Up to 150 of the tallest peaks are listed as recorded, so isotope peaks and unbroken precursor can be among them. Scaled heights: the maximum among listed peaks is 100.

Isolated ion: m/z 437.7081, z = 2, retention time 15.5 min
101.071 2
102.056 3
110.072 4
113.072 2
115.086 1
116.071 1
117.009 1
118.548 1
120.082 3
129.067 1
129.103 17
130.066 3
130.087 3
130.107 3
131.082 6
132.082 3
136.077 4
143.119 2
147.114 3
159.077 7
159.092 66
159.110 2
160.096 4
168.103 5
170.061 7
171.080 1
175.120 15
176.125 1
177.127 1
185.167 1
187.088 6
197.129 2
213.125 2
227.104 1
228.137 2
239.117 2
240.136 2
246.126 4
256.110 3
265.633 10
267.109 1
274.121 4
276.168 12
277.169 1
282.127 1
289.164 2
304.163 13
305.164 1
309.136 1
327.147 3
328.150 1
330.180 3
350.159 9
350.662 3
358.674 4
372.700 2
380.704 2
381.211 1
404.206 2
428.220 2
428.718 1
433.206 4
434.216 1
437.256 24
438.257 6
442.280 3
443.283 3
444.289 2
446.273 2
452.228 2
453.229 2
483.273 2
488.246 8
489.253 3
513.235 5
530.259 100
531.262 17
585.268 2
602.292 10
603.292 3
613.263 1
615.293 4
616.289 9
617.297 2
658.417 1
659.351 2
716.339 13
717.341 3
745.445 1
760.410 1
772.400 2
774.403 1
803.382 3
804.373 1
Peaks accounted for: [(175.120, "y1 +R"), (304.163, "y2 +E"), (433.206, "y3 +E"), (530.259, "y4 +P"), (265.633, "y4²⁺"), (716.339, "y5 +W"), (358.674, "y5²⁺"), (159.077, "b2 +AS"), (513.235, "y4-NH3"), (350.159, "y5-NH3²⁺"), (327.147, "b3-H2O"), (131.082, "a2"), (227.104, "internal-PE"), (246.126, "internal-SW-CO"), (256.110, "internal-SW-H2O"), (274.121, "internal-SW"), (102.056, "imm(E)"), (159.092, "imm(W)"), (160.096, "imm(W)+i"), (176.125, "y1+i"), (305.164, "y2+i"), (328.150, "b3-H2O+i"), (350.662, "y5-NH3²⁺+i"), (531.262, "y4+i"), (717.341, "y5+i")]
Likeliest peptide: ASWPEER
Confidence: 0.99
Molecular formula: C38H55N11O13
Monoisotopic mass: 873.3981 Da
Precursor error: +4.1 ppm
Intensity explained: 58%
Backbone bonds with an ion: 5 of 6
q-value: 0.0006
Stretches of unproven order: A1-S2

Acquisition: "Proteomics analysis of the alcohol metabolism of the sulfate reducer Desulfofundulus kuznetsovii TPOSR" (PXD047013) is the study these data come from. The analysed material came from Desulfofundulus sp. TPOSR. Digestion was done with trypsin. Fragmentation was carried out by HCD, with Orbitrap Exploris 480 as the instrument.